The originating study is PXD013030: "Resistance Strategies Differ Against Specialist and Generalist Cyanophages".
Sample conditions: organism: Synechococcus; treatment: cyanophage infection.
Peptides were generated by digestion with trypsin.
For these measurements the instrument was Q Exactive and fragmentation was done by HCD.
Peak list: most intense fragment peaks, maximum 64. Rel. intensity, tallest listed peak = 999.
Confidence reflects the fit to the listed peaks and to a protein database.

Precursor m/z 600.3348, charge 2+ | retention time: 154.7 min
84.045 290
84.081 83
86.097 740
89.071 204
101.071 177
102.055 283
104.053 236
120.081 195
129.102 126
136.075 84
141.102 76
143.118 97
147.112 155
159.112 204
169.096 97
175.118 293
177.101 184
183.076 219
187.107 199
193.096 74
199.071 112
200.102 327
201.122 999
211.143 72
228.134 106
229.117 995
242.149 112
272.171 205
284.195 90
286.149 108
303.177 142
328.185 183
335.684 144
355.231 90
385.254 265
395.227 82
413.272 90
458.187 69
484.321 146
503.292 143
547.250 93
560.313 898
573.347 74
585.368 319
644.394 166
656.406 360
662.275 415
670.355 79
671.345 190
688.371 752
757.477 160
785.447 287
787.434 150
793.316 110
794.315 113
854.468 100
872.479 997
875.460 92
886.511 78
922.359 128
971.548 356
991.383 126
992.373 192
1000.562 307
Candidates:
#1 AQNELADLVVK, secure, 99%
Mods: none | Calculated mass: 1198.6558 Da | Mass error: -0.6 ppm | Intensity explained: 21% | Bonds covered: 5 of 10 | Precursor neutral mass: 1198.655 Da | Residues whose order the peaks leave open: A1-Q2, A6-V10
Explained peaks:
ion	m/z
imm L/I	86.097
b2	200.102
y9	1000.562
imm E-H2O	84.045
imm E	102.055
b2-NH3	183.076
imm Q	101.071
y6	644.394
y7	757.477
y1	147.112
y1-H2O	129.102
a3	286.149
imm K-NH3	84.081
y8	886.511